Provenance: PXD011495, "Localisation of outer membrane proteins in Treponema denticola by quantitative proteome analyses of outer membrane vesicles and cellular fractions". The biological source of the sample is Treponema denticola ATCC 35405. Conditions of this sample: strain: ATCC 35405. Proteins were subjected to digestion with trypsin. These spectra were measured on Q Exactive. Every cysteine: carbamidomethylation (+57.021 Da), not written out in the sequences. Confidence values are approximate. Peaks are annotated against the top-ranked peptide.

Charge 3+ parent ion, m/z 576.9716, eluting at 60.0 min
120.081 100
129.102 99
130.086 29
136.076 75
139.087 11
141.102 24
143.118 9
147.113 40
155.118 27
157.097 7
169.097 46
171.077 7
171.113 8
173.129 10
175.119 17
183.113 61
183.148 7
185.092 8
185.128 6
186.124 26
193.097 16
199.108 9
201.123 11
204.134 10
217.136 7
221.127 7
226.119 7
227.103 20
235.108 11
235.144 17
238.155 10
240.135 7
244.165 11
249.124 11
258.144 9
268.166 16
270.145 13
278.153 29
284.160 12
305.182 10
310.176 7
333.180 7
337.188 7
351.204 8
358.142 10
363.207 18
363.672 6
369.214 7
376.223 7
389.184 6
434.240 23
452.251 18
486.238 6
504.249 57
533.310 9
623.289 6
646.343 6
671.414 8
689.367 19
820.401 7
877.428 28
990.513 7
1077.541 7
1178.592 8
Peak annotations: 129.102: y1-H2O, 130.086: y1-NH3, 147.113: y1, 155.118: a2, 183.113: b2, 240.135: SLG-H2O internal, 258.144: SLG internal, 268.166: PAV internal, 270.145: TPA internal, 278.153: y2, 284.160: b3, 358.142: PEM internal, 363.207: b4-H2O, 369.214: TPAV internal, 389.184: y3-H2O, 434.240: b5-H2O, 452.251: b5, 486.238: y4-H2O, 504.249: y4, 533.310: b6-H2O, 689.367: y6, 820.401: y7, 877.428: y8, 990.513: y9, 1077.541: y10, 1178.592: y11
Ranking:
- [Delta:H(2)C(2)]-VGTPAVTSLGMGKPEMK [0.85]
- none of these [0.15]
Mods: an acetaldehyde adduct on the N-terminus
Error: -1.2 ppm
Bonds covered: 12 of 16
Protein: Serine hydroxymethyltransferase (glyA, Q73JA7)
Protein positions: 425-441
Measured neutral mass: 1727.893 Da
Order not shown by the fragments: V1-G2, P4-A5, G12-K13, P14-E15